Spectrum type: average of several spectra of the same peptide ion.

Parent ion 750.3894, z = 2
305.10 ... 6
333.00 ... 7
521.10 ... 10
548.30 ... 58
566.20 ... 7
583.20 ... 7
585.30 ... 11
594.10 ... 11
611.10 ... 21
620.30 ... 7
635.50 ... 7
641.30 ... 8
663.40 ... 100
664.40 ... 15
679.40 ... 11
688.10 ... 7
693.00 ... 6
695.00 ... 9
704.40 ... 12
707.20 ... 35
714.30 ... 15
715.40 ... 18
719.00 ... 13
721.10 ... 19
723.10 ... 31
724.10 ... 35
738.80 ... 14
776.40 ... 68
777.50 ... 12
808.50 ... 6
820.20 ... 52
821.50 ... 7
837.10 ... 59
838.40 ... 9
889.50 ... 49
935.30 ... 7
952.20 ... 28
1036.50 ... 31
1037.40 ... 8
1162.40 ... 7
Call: AFNMFILDPIYR - secure, 99%
PTMs: none; Chemical formula: C72H106N16O17S; Monoisotopic mass: 1498.7643 Da; Taxon: Schizosaccharomyces pombe; Order taken from the database: A1-F2, P9-I10, Y11-R12
Peak identities: 548.30: y4, 663.40: y5 +D, 776.40: y6 +L, 889.50: y7 +I, 1036.50: y8 +F, 641.30: y10 2+ +NM, 333.00: b3 +AFN, 611.10: b5 +MF, 724.10: b6 +I, 952.20: b8 +LD, 1162.40: b10 +PI, 594.10: b5-NH3, 707.20: b6-NH3, 935.30: b8-NH3, 305.10: a3, 583.20: a5, 664.40: y5 13C, 777.50: y6 13C, 1037.40: y8 13C

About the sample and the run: Species of origin: Schizosaccharomyces pombe. Tandem mass spectra were obtained by CID. Low-resolution MS/MS; allow 0.5 m/z on fragment masses.